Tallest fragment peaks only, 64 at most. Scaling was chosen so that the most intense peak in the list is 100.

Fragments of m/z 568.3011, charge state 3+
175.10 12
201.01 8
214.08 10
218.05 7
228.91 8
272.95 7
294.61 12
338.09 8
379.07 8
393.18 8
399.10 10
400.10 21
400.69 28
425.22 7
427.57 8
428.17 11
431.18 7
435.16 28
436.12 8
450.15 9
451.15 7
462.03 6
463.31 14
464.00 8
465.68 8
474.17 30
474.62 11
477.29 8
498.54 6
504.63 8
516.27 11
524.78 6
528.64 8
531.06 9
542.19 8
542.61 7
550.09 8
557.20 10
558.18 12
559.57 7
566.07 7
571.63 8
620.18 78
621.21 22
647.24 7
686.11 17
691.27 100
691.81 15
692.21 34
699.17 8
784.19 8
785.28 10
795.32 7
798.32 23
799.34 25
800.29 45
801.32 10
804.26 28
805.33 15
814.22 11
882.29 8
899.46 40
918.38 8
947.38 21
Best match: SNKQVEVNIAGQPYR - confident
Mods: none; Monoisotopic mass: 1701.8798 Da; Mass error: +1.0 ppm; Intensity explained: 43%; Taxon: Cupriavidus necator; Neutral mass: 1701.881 Da; Order not fixed by the main ion series: S1-V5, G11-Q12
Ions assigned: 691.27 y6, 620.18 y5, 899.46 b8, 804.26 y7, 435.16 y3, 621.21 y5 M+1, 686.11 b6, 805.33 y7 M+1, 175.10 y1, 557.20 b5, 785.28 b7, 450.15 b8++, 542.19 b10++, 338.09 y2, 918.38 y8, 436.12 y3 M+1, 393.18 b7++, 218.05 y3++

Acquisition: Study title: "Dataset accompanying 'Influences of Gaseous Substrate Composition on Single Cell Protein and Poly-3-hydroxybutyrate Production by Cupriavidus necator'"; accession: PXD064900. Sample organism: Cupriavidus necator H16. Cupriavidus necator was grown in bioreactors on different H2:CO2 gas ratios (1:1, 3:1, 8:1) to study single cell protein and PHB production. Cell pellets were sampled on days 0, 1 and 7 for label-free proteomics to compare protein expression across gas ratios and time. The proteins were cleaved with trypsin. Spectrometer: Orbitrap Fusion Lumos. Fragment m/z values are accurate only to about 0.5.